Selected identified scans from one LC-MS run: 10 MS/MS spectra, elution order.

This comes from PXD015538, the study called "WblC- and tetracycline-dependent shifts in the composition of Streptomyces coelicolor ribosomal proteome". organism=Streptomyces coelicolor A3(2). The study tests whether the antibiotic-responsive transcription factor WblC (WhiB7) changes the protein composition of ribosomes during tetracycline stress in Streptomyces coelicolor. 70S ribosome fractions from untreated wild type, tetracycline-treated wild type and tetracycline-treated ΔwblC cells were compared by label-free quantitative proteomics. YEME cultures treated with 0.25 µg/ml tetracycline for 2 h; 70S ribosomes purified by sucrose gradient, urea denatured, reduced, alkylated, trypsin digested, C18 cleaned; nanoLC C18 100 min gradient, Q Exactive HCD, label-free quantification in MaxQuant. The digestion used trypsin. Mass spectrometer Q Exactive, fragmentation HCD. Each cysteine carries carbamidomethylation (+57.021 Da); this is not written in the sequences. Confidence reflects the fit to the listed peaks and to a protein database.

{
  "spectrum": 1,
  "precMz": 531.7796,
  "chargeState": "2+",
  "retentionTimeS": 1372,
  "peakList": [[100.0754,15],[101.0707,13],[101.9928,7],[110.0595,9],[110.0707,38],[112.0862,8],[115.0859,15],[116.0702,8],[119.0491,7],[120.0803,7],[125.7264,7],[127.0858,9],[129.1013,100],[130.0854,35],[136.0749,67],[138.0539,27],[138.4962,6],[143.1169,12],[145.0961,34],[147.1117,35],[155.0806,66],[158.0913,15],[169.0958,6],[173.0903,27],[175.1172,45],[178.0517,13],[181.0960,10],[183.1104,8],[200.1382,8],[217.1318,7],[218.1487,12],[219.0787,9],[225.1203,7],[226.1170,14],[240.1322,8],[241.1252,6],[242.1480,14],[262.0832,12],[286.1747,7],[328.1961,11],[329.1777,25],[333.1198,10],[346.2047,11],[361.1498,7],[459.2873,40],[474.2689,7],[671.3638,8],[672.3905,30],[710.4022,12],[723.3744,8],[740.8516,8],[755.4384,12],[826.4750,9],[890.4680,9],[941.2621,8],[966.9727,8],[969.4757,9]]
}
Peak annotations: 129.1013: y1-H2O+; 155.0806: b2-H2O+; 459.2873: y4+; 130.0854: y1-NH3+; 147.1117: y1+; 145.0961: a2+; 672.3905: y6+; 173.0903: b2+; 329.1777: y3-NH3+; 226.1170: b3-H2O+; 101.0707: Imm-Q; 218.1487: y2+; 755.4384: y7-CH4SO+; 346.2047: y3+; 328.1961: y3-H2O+; 333.1198: AM(+15.99)N internal; 826.4750: y8-CH4SO+; 890.4680: y8+; 200.1382: y2-H2O+; 361.1498: M(+15.99)NV internal
Match: ATAM(+15.99)NVLQAK
Estimated confidence: firm
Other contenders: none
PTMs: oxidation on M4 | Mass error: -8.7 ppm | Source protein: Peptide chain release factor 2 (prfB, Q53915)

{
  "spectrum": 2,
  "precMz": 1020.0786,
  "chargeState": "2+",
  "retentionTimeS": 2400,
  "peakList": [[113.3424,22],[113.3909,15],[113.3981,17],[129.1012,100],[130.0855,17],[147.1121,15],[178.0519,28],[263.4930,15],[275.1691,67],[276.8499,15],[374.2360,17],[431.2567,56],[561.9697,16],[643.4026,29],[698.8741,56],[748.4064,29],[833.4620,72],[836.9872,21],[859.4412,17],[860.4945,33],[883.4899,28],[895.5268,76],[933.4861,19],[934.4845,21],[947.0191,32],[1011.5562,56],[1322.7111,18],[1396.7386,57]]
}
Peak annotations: 129.1012: y1-H2O+; 833.4620: b16++; 275.1691: y3+; 1396.7386: b13+; 698.8741: b13++; 431.2567: y5+; 1011.5562: prec-NH3++; 947.0191: b19++; 748.4064: b14++; 643.4026: y7+; 374.2360: y4+; 130.0855: y1-NH3+; 147.1121: y1+
Match: KLAGGKRVENVEDVLGVGAK
Estimated confidence: good
Other contenders: none
PTMs: none | Mass error: -5.3 ppm | Source protein: Polyribonucleotide nucleotidyltransferase (pnp, Q8CJQ6)

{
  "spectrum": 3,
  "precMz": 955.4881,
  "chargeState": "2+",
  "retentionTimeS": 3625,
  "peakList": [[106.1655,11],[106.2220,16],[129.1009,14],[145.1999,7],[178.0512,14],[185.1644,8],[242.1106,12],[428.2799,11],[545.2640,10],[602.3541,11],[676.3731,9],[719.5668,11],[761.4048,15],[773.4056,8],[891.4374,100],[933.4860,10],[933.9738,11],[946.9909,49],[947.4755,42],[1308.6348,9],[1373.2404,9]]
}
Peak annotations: 946.9909: prec-NH3++; 761.4048: y13++; 129.1009: y1-H2O+; 242.1106: b3-H2O+; 602.3541: y5+; 933.4860: y8+; 545.2640: b5+; 1308.6348: b12+
Match: STAERIVYGAMEGLREK
Estimated confidence: good
Other contenders: none
PTMs: none | Mass error: -5.8 ppm | Source protein: Small ribosomal subunit protein uS7 (rspG, Q9L0K4)

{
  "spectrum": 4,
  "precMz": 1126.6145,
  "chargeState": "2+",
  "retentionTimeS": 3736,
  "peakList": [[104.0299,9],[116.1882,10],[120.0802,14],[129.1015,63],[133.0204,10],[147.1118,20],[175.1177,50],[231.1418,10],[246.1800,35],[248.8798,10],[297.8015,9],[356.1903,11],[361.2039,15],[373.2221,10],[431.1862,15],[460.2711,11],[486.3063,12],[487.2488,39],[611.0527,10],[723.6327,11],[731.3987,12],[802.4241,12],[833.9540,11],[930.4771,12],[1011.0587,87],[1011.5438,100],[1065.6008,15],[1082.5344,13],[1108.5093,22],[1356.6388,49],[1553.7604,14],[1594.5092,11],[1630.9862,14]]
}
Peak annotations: 129.1015: y1-H2O+; 246.1800: y2+; 147.1118: y1+; 361.2039: y3+; 1065.6008: b9+; 930.4771: y10+; 802.4241: y8+; 486.3063: b4+; 356.1903: b3-NH3+; 460.2711: y4+; 373.2221: b3+
Match: MKIILTHEVSGLGAAGDVVDVK
Estimated confidence: good
Other contenders: none
PTMs: none | Mass error: -4.5 ppm | Source protein: Large ribosomal subunit protein bL9 (rplI, Q9X8U5)

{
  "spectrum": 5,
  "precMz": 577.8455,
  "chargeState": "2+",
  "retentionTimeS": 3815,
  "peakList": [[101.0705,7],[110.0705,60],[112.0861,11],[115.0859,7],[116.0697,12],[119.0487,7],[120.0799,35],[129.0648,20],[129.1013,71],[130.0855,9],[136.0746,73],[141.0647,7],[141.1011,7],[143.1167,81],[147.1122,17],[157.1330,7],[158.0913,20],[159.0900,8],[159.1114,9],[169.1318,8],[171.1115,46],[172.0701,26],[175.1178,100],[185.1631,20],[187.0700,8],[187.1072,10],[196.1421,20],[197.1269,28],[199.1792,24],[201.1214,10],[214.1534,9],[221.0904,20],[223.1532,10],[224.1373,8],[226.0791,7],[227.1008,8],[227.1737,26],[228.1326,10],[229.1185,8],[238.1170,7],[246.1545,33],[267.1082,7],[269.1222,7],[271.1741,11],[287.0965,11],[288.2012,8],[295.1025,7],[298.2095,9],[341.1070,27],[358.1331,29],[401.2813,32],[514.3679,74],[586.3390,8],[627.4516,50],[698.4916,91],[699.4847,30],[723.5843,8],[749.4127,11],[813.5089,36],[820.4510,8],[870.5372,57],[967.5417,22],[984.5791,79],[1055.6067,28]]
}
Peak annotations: 175.1178: y1+; 698.4916: y6+; 143.1167: a2+; 984.5791: y9+; 514.3679: y4+; 870.5372: y8+; 627.4516: y5+; 171.1115: b2+; 813.5089: y7+; 401.2813: y3+; 358.1331: ANGD internal; 1055.6067: y10+; 172.0701: NG internal; 227.1737: II internal; 199.1792: II-CO internal; 967.5417: y9-NH3+; 158.0913: y1-NH3+; 112.0861: Imm-R-NH3; 287.0965: NGD internal; 271.1741: y2-NH3+; 298.2095: AII internal; 288.2012: y2+; 187.0700: DA internal
Match: VANGDAIILLR
Estimated confidence: firm
Other contenders: none
PTMs: none | Mass error: -4.7 ppm | Source protein: tRNA (guanine-N(7)-)-methyltransferase (trmB, Q9F305)

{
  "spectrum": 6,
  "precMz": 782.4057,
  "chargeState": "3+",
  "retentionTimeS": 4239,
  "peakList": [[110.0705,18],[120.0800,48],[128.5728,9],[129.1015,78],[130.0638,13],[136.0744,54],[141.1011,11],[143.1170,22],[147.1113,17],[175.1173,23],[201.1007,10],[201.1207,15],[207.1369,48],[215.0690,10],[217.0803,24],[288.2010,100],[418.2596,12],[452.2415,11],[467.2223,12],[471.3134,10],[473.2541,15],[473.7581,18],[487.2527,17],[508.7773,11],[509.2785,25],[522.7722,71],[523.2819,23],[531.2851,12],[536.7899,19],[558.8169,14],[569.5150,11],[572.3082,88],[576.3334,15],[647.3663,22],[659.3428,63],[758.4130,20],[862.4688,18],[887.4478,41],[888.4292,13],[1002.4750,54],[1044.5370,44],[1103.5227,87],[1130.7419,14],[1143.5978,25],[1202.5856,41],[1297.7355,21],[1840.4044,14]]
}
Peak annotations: 288.2010: y2+; 572.3082: b10++; 1103.5227: y9+; 522.7722: b9++; 659.3428: y5+; 136.0744: Imm-Y; 1002.4750: y8+; 1044.5370: b9+; 887.4478: y7+; 1202.5856: y10+; 1143.5978: b10+; 217.0803: TD internal; 175.1173: y1+; 758.4130: y6+; 487.2527: b8++; 201.1207: VT internal; 531.2851: y4+; 141.1011: a2+
Match: APKRDEYLAVVTDEVQQDLR
Estimated confidence: firm
Other contenders: none
PTMs: none | Mass error: -3.0 ppm | Source protein: GTP pyrophosphokinase (relA, P52560)

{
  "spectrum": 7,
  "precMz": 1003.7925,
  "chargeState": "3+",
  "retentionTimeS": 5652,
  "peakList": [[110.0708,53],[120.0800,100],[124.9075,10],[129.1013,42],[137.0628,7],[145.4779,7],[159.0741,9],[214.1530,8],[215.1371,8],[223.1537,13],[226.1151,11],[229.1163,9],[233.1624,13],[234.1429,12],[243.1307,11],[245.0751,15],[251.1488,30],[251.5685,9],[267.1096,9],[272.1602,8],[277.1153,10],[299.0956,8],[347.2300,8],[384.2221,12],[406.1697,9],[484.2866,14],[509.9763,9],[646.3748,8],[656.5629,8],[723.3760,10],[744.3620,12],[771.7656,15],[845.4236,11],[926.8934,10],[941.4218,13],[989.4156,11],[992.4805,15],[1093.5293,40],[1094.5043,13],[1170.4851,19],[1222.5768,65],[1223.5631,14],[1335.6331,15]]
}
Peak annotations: 120.0800: Imm-F; 1222.5768: y10+; 110.0708: Imm-H; 129.1013: y1-H2O+; 1093.5293: y9+; 251.1488: HI internal; 1170.4851: b12+; 992.4805: y8+; 1335.6331: y11+; 245.0751: DE internal; 484.2866: y4+; 941.4218: b9+; 223.1537: HI-CO internal; 744.3620: y6+; 234.1429: y2+; 243.1307: IE internal; 845.4236: y7+; 277.1153: EF internal; 267.1096: EH internal; 159.0741: b2+; 229.1163: DI internal; 347.2300: y3+; 272.1602: b3+; 215.1371: LT internal
Match: SALTEHSSQGGDIDEFIETFTMEHISK
Estimated confidence: good
Other contenders: none
PTMs: none | Mass error: -5.1 ppm | Source protein: Isoprenyl transferase 2 (uppS2, Q9XA06)

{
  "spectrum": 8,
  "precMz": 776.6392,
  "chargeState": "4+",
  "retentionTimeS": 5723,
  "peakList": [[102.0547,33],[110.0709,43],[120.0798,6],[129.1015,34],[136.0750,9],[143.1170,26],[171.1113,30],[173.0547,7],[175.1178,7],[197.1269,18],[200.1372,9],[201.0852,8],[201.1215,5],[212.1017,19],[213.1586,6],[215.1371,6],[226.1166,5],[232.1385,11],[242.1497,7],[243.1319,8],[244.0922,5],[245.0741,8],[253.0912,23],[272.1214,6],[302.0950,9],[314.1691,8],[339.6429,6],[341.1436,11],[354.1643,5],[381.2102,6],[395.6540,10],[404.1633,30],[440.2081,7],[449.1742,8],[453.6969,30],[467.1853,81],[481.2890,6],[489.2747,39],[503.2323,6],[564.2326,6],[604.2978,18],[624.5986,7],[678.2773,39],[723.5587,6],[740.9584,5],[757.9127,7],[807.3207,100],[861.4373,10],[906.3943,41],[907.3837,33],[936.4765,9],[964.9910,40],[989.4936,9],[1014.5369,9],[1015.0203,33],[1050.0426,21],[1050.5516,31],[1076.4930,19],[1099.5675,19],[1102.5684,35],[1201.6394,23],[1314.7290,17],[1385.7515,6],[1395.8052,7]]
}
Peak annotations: 807.3207: b7+; 467.1853: b4+; 110.0709: Imm-H; 906.3943: b8+; 964.9910: y17++; 678.2773: b6+; 489.2747: y4+; 1102.5684: y9+; 102.0547: Imm-E; 1050.5516: y19++ isotope; 453.6969: b8++; 171.1113: VA internal; 404.1633: b7++; 143.1170: VA-CO internal; 1201.6394: y10+; 253.0912: b2+; 1050.0426: y19++; 212.1017: PN internal; 1099.5675: y20++; 1076.4930: b10+; 604.2978: y5+; 1314.7290: y11+; 341.1436: PNE internal; 232.1385: y2+; 861.4373: y7+; 395.6540: b7-NH3++; 989.4936: y8+; 936.4765: y16++; 1014.5369: y18++; 302.0950: GDE internal; 243.1319: EI internal; 245.0741: DE internal; 449.1742: b4-H2O+; 201.0852: EA internal; 314.1691: IEA internal; 440.2081: PNEV internal; 757.9127: y13++; 173.0547: GD internal; 175.1178: y1+; 242.1497: LQ internal; 215.1371: EI-CO internal; 272.1214: VGD internal; 564.2326: b5+; 503.2323: b9++; 1385.7515: y12+; 213.1586: LV internal; 339.6429: b6++; 244.0922: NE internal
Match: HDVDPNEVVAVGDEIEALVLQKEDKEGR
Estimated confidence: firm
Other contenders: none
PTMs: none | Mass error: -6.2 ppm | Source protein: Small ribosomal subunit protein bS1 (rpsA, Q9S2K5)

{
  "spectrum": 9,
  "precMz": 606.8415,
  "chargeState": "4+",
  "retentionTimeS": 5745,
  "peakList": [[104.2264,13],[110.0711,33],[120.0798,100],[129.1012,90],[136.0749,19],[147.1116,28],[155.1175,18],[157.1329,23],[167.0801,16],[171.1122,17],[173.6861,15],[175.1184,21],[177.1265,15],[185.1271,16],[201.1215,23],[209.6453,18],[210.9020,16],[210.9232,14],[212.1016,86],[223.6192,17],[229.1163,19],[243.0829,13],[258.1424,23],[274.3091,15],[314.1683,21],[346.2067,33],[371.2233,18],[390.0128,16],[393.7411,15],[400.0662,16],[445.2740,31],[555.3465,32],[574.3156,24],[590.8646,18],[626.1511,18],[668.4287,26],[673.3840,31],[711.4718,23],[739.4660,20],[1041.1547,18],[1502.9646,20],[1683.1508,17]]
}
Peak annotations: 120.0798: Imm-F; 129.1012: y1-H2O+; 346.2067: y3+; 555.3465: b5+; 673.3840: y6+; 445.2740: y4+; 147.1116: y1+; 668.4287: b6+; 574.3156: y5+; 258.1424: y2-NH3+; 711.4718: a7+; 314.1683: LAE internal; 739.4660: b7+; 393.7411: y7++
Match: KILAELAVNDPNAFAALVEVAQK
Estimated confidence: good
Other contenders: none
PTMs: none | Mass error: -2.3 ppm | Source protein: Large ribosomal subunit protein bL20 (rplT, O88058)

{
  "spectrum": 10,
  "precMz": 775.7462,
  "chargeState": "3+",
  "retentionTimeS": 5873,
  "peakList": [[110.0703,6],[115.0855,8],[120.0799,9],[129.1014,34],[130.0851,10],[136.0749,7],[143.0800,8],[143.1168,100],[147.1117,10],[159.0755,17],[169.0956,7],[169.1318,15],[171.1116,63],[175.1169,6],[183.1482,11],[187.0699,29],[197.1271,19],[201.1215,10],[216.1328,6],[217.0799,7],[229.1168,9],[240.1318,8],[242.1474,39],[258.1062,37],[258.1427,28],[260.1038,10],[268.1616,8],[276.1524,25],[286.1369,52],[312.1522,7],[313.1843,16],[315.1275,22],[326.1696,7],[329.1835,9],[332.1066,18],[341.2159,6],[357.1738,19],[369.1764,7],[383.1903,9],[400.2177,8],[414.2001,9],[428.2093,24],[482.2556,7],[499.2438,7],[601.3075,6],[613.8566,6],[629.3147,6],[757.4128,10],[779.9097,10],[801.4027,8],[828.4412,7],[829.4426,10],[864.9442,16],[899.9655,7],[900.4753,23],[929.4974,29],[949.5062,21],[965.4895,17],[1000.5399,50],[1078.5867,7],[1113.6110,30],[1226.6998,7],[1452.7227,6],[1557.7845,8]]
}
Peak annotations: 143.1168: a2+; 171.1116: b2+; 286.1369: b3+; 1000.5399: y9+; 242.1474: AAV internal; 258.1062: DAA internal; 129.1014: y1-H2O+; 1113.6110: y10+; 187.0699: DA internal; 929.4974: y8+; 258.1427: a3+; 276.1524: y2+; 428.2093: b5+; 949.5062: y18++; 357.1738: b4+; 332.1066: SED internal; 159.0755: DA-CO internal; 313.1843: AAVA internal; 130.0851: y1-NH3+; 201.1215: ID-CO internal; 147.1117: y1+; 757.4128: y6+; 229.1168: ID internal; 115.0855: AA-CO internal; 143.0800: AA internal; 1557.7845: y14+; 400.2177: a5+; 899.9655: y17++; 828.4412: y7+; 326.1696: PID internal; 1226.6998: y11+; 217.0799: SE internal; 601.3075: y5+; 341.2159: VAAV internal; 613.8566: y11++
Match: GIDAAVAAVSEDLLATARPIDEK
Estimated confidence: firm
Other contenders: none
PTMs: none | Mass error: -2.4 ppm | Source protein: Chaperonin GroEL 1 (groEL1, P40171)